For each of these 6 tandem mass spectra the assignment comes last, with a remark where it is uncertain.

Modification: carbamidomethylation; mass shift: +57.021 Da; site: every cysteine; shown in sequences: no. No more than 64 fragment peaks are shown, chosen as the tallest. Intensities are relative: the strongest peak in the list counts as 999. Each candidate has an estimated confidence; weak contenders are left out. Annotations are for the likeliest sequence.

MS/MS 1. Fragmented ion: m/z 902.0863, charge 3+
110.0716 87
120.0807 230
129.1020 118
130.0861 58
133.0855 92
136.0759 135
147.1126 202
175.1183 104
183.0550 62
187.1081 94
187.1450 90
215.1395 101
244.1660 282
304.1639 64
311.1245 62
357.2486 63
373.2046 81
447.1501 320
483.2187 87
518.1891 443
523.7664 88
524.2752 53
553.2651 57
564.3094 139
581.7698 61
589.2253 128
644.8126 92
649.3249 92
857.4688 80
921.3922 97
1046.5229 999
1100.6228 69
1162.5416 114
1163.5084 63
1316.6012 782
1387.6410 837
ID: no confident match

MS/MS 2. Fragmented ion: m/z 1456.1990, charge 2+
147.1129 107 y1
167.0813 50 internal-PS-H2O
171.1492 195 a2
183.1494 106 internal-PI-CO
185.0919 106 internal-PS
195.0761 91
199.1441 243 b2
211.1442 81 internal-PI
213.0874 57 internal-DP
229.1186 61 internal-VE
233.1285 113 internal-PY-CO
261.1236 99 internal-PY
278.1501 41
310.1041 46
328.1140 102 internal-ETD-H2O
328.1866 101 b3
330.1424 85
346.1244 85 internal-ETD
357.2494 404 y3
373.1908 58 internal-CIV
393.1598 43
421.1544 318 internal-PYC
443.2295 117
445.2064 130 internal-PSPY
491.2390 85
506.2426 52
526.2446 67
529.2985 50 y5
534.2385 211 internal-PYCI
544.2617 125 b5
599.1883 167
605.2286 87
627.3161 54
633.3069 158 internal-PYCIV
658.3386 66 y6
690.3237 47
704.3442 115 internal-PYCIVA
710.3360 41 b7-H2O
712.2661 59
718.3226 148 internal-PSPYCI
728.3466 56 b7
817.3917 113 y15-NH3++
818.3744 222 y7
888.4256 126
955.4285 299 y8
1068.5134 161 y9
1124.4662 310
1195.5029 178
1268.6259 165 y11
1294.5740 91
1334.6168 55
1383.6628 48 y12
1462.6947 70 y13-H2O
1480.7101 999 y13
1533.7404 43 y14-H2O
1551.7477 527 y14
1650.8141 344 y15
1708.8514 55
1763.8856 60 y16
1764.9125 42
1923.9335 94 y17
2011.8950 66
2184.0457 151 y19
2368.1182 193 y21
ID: VVETDPSPYCIVAPDTVIHCEGDPIK
Estimated confidence: 99%
Alternative assignments: none in contention

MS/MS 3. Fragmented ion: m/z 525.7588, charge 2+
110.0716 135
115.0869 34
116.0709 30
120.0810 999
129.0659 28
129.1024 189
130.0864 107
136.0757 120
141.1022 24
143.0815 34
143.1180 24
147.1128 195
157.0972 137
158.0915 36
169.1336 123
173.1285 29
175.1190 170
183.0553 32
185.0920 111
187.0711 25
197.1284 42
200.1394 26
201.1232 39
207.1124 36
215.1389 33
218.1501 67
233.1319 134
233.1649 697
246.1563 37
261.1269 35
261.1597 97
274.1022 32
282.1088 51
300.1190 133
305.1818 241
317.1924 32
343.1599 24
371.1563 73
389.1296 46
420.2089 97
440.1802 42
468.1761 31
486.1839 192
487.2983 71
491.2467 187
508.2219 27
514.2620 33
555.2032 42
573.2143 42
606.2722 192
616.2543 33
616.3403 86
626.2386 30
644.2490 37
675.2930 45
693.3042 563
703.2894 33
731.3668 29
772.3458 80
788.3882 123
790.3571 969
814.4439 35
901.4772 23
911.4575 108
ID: not identified

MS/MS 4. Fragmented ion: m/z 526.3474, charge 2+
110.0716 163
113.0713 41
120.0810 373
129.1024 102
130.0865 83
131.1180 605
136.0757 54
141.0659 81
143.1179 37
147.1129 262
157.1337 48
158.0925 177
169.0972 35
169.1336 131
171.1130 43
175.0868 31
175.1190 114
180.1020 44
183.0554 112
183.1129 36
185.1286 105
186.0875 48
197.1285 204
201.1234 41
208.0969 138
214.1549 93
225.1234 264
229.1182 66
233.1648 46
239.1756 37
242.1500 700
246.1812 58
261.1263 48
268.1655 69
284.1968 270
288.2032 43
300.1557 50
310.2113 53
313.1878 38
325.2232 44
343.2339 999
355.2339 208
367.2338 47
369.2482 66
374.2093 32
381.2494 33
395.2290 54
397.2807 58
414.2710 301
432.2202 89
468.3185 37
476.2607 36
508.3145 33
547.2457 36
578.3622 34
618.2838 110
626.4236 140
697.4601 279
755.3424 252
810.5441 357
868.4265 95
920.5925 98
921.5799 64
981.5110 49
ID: unknown

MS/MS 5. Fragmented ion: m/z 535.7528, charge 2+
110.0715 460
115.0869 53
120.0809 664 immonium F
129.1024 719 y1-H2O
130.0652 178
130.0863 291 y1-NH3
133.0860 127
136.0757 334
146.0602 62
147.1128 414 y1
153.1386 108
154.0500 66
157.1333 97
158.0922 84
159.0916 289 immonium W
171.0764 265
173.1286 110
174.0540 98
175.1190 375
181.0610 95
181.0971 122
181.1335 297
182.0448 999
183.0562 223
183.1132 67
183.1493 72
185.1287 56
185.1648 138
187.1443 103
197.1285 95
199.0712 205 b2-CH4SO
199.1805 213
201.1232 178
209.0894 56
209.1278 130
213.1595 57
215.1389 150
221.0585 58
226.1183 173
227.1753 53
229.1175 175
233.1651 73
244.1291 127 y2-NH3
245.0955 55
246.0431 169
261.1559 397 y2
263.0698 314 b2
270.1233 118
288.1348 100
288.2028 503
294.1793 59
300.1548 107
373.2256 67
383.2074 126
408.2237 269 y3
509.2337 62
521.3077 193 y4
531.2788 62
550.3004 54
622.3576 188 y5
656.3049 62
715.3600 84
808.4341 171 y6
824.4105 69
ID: DM[Oxidation]WTLFNK
Estimated confidence: 98%
Alternative assignments: none in contention

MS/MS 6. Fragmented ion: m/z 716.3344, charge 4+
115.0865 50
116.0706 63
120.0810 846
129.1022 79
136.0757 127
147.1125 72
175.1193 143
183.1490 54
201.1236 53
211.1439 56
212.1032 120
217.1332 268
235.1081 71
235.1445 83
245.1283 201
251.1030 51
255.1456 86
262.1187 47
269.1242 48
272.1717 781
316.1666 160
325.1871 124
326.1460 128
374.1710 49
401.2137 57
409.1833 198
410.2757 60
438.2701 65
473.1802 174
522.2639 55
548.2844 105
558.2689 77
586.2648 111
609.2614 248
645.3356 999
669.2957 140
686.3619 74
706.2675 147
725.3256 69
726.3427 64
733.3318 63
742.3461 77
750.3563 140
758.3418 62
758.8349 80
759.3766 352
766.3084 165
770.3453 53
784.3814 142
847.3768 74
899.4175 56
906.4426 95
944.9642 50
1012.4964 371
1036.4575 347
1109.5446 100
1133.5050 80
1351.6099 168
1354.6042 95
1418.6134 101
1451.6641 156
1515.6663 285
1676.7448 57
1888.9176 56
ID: unknown

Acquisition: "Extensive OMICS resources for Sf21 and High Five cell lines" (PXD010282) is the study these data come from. Species listed for the study: Spodoptera frugiperda and Trichoplusia ni. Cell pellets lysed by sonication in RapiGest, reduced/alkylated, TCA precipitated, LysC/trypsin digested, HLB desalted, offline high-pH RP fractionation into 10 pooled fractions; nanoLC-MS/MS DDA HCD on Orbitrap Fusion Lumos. Protease used: trypsin. Fragment peaks have been charge-reduced to 1+ wherever their charge could be determined.